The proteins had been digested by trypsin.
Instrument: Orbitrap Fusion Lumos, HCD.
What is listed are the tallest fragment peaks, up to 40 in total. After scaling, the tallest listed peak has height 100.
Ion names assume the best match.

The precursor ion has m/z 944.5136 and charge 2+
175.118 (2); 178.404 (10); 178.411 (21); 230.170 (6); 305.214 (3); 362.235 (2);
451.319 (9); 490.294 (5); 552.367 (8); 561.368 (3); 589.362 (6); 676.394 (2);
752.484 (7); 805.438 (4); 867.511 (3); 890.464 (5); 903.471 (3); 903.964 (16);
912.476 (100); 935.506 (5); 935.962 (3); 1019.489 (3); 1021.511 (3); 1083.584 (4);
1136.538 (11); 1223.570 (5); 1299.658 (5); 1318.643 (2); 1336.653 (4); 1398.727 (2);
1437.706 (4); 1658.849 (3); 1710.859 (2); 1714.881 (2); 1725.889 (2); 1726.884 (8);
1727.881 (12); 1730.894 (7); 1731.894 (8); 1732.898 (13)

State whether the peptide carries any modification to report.
Yes, a TMTpro tag on the N-terminus and a TMTpro tag on K12.

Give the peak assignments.
mz,ion
305.214,intact tag
362.235,b1
451.319,y1
490.294,b2
552.367,y2
561.368,a3
589.362,b3
676.394,b4
752.484,y4
805.438,b5
867.511,y5
935.506,p-H2O(2+)
1021.511,b7
1083.584,y7
1136.538,b8
1223.570,b9
1299.658,y9
1318.643,b10-H2O
1336.653,b10
1398.727,y10
1437.706,b11

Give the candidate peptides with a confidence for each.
{"[TMTpro]-GQVSESEDSITK[TMTpro]": "high"}

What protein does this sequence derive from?
Chromosome-associated kinesin KIF4A (KIF4A, O95239), residues 807 to 818.